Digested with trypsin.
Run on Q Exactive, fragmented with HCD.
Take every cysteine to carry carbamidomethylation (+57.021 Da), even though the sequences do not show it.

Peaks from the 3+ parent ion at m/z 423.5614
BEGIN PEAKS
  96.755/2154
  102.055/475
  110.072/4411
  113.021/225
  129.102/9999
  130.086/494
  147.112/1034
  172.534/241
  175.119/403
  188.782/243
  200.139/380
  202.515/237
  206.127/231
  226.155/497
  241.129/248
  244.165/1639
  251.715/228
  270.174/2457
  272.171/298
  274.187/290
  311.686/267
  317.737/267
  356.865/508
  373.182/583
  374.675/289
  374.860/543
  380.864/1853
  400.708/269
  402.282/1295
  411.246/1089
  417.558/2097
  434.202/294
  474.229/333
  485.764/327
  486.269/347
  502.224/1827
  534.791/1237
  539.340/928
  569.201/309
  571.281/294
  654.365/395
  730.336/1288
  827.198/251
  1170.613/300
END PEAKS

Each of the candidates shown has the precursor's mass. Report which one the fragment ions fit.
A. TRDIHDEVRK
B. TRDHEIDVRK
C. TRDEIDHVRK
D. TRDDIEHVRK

C, peptide TRDEIDHVRK.

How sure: high, 99%
Ion assignments:
mz,ion
102.055,imm E
110.072,imm H
129.102,y(1)-H2O
130.086,y(1)-NH3
147.112,y(1)
241.129,b(2)-NH3
270.174,y(4)^2
373.182,b(3)
402.282,y(3)
417.558,precursor-H2O^3
434.202,b(7)^2
474.229,a(4)
502.224,b(4)
539.340,y(4)
654.365,y(5)
730.336,b(6)